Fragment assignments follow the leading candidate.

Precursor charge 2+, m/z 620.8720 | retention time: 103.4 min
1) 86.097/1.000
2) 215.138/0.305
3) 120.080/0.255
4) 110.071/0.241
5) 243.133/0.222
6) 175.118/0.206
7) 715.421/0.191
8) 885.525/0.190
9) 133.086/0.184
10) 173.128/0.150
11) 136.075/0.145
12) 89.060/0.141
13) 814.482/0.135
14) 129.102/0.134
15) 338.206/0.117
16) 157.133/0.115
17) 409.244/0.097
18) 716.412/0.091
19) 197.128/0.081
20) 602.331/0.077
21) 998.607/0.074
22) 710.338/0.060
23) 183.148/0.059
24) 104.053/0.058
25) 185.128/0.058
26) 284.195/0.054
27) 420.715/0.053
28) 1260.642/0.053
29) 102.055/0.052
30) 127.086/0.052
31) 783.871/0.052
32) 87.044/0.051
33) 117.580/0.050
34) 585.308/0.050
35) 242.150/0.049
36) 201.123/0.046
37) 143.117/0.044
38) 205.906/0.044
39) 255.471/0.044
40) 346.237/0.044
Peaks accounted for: 175.118: y1; 602.331: y4; 715.421: y5; 814.482: y6; 885.525: y7; 998.607: y8; 243.133: b2; 585.308: y4-NH3; 338.206: b3-H2O; 409.244: b4-H2O; 102.055: a1; 215.138: a2; 157.133: internal LA-CO; 185.128: internal LA; 242.150: internal LQ; 284.195: internal LAV; 86.097: imm. L/I
Proposed sequence: ELLAVLQLWR
Confidence in the match: 99%
Alternative assignments: -
Modified residues: none; Elemental formula: C59H97N15O14; Theoretical neutral mass: 1239.7339 Da; Error: -3.6 ppm; Explained intensity: 58%; Neutral mass: 1239.729 Da; Stretches of unproven order: E1-L2, Q7-W9

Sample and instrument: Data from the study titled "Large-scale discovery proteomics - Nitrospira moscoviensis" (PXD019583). The analysed material came from Nitrospira moscoviensis. Sample details: run type: fraction series; strain: M-1; genome: NZ_CP011801.1; material: cells; medium: NOB mineral salts medium with nitrite; setting: membrane bioreactor, steady state; extract: soluble protein fraction, high pH reversed-phase fractionated; fraction: high pH fraction 8. Digestion was done with trypsin. Run on Q Exactive.